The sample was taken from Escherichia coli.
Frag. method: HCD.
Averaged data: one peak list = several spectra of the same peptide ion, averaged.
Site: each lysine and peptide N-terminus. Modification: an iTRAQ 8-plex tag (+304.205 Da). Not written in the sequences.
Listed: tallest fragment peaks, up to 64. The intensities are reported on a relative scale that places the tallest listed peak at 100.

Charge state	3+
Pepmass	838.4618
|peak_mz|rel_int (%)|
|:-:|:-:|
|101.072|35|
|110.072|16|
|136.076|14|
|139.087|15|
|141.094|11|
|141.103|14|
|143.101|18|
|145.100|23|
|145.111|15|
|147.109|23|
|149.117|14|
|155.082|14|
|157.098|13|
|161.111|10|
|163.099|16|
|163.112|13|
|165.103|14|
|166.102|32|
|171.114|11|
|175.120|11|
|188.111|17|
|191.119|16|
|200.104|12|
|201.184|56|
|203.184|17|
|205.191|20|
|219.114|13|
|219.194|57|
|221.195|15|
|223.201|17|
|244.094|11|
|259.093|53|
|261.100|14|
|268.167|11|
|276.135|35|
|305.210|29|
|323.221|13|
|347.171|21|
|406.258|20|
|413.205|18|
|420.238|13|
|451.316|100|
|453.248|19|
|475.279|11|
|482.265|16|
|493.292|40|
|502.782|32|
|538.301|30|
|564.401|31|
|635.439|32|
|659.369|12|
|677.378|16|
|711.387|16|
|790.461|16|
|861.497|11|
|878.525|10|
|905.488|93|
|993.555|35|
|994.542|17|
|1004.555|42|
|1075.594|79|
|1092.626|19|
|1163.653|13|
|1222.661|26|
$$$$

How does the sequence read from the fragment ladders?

Precursor record: m/z 838.4618 | charge 3+ | neutral mass 2512.364 Da.

We read the y series from the C-terminus, starting from water plus a proton (19.018):
y1 451.316: +432.298 = K(+304.21)
y2 564.401: +113.085 = L/I
y3 635.439: +71.038 = A
y5 878.525: +243.086 = a gap consistent with D + Q, or E + N, or G + W
y6 993.555: +115.030 = D
y7 1092.626: +99.071 = V
y8 1163.653: +71.027 = A
Gap between the last y ion and the whole peptide (MH+): 1349.72 = unidentified residues

Start at 1.007 (a proton) and follow the b series from the N-terminus:
b1 406.258: +405.251 = T with the terminal +304.21
b2 493.292: +87.034 = S
b4 677.378: +184.086 = a gap consistent with P + S
b5 790.461: +113.083 = L/I
b6 905.488: +115.027 = D
b7 1004.555: +99.067 = V
b8 1075.594: +71.039 = A
b9 1222.661: +147.067 = F

b 1222.661 plus y 1163.653 differs from the neutral mass plus two protons by 128.06 = Q

Partial sequence: TS[184.086]LDVAFQAVD[243.086]ALK. L = Leu or Ile.

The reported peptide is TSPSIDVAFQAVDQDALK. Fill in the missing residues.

- PS: calculated 184.085, observed 184.086
- QD: calculated 243.086, observed 243.086
Calculated mass 2512.363 Da; observed 2512.364 Da.

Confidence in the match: almost certain, 99%
Interpreted peaks: y1 at 451.316, b6 at 905.488, b8 at 1075.594, b7 at 1004.555, b2 at 493.292, y6 at 993.555, internal FQ at 276.135, imm(Q) at 101.072, y3 at 635.439, y2 at 564.401, y7-NH3++ at 538.301, intact tag at 305.210, b9 at 1222.661, internal AFQ at 347.171, b1 at 406.258, y7 at 1092.626, internal PSID at 413.205, y6 isotope at 994.542, y10-NH3++ at 711.387, b4 at 677.378, internal AF-CO at 191.119, b5 at 790.461, y8 at 1163.653, internal AF at 219.114, b4-H2O at 659.369, internal QA at 200.104, y5-NH3 at 861.497, internal DQ at 244.094, internal VA at 171.114, b2-H2O at 475.279, y5 at 878.525